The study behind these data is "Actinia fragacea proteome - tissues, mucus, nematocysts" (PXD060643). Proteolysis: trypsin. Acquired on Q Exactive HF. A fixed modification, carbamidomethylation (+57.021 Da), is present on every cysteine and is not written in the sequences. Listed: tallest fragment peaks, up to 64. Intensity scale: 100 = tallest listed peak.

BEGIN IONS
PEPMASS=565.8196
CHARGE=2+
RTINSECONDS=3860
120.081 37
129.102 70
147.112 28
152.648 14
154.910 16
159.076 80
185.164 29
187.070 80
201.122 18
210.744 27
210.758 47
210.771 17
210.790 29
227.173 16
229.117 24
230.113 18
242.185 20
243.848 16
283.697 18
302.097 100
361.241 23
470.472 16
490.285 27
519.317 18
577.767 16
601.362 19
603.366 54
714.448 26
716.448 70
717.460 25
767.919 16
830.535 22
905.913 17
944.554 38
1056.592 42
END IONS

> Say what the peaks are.
147.112 is y1 +K, 361.241 is y3 +TL, 490.285 is y4 +E, 603.366 is y5 +L, 716.448 is y6 +L, 944.554 is y8 +DL, 187.070 is b2 +DA, 302.097 is b3 +D, 129.102 is y1-H2O, 242.185 is y2-H2O, 159.076 is a2, 201.122 is int. DL-CO, 227.173 is int. LL, 229.117 is int. DL

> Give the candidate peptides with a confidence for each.
  DADLLLETLK [near certain]

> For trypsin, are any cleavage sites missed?
The peptide contains none.

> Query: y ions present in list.
y1, y3, y4, y5, y6 and y8.

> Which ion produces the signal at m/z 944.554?
It is y8 at m/z 944.554: the last 8 residues (DLLLETLK), charge 1+.

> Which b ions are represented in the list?
b2 and b3.